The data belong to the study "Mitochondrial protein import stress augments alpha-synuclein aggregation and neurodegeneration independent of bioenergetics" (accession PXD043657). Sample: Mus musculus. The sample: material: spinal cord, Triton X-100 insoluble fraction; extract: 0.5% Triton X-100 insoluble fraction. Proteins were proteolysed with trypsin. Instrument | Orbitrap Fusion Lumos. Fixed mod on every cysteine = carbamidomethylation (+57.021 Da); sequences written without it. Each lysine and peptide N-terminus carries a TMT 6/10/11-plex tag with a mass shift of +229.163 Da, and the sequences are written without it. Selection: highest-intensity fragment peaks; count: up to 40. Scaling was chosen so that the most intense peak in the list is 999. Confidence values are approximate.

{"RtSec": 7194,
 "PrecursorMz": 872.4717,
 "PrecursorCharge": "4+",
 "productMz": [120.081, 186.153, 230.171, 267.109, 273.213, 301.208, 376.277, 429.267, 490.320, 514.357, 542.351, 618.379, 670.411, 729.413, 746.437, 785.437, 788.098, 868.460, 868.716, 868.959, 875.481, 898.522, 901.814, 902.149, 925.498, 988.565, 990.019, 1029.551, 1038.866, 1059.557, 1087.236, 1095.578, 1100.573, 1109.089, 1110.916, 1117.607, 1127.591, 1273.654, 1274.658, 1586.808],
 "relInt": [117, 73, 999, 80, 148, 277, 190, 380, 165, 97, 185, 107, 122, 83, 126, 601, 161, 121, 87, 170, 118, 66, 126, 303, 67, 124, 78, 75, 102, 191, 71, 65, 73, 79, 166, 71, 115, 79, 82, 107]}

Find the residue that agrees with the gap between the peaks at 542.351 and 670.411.
Here the gap is 128.060, a match for glutamine (Q) with its residue mass of 128.059.

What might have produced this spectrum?
#1 AQLQDLNDRFASFIERVHELEQQNK [0.99]

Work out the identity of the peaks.
120.08 (immonium F), 230.17 (intact tag), 267.11 (internal-HE), 273.21 (a1), 301.21 (b1), 376.28 (y1), 429.27 (b2), 490.32 (y2), 514.36 (a3), 542.35 (b3), 618.38 (y3), 670.41 (b4), 729.41 (y4-NH3), 746.44 (y4), 785.44 (b5), 868.46 (b13²⁺), 868.96 (b13²⁺ M+1), 875.48 (y5), 898.52 (b6), 988.57 (y6), 1100.57 (y7-NH3), 1117.61 (y7), 1127.59 (b8)

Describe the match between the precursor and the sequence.
The calculated m/z is 872.4678, so the error is +4.5 ppm.

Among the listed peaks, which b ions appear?
b1, b2, b3, b4, b5, b6, b8 and b13.

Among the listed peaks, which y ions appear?
y1, y2, y3, y4, y5, y6 and y7.

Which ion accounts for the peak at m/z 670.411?
m/z 670.411, ion b4, the first 4 residues (AQLQ), charge 1+.